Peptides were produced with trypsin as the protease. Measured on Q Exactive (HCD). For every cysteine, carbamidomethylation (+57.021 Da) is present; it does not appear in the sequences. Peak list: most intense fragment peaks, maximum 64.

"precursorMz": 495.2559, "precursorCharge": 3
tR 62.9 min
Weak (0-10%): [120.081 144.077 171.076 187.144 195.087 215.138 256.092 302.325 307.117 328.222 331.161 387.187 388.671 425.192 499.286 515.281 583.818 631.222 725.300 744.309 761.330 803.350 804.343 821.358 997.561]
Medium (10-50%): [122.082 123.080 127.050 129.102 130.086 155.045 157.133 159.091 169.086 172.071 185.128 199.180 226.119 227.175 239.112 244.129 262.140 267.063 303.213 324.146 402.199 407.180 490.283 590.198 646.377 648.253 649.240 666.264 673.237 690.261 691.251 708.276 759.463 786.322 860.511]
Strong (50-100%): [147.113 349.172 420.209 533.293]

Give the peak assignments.
y1 at 147.113, y2 at 262.140, y3 at 349.172, y4 at 420.209, y5 at 533.293, y6 at 646.377, y7 at 759.463, y8 at 860.511, y9 at 997.561, y9 2+ at 499.286, b2 at 172.071, b6 at 725.300, y1-H2O at 129.102, y1-NH3 at 130.086, y2-H2O at 244.129, y3-H2O at 331.161, y4-H2O at 402.199, y5-H2O at 515.281, y9-H2O 2+ at 490.283, y10-NH3 2+ at 583.818, b2-NH3 at 155.045, b6-NH3 at 708.276, b7-NH3 at 821.358, a2 at 144.077, int(LA-CO) at 157.133, int(LA) at 185.128, int(TI-CO) at 187.144, int(II-CO) at 199.180, int(TI) at 215.138, int(II) at 227.175, int(HT) at 239.112, int(WH) at 324.146, int(TII) at 328.222, int(LASD) at 387.187, int(WHT-H2O) at 407.180, int(WHT) at 425.192, imm. W at 159.091

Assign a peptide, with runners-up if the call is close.
NGEWHTIILASDK
Match confidence: near certain, 99%

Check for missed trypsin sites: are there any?
Count: 0.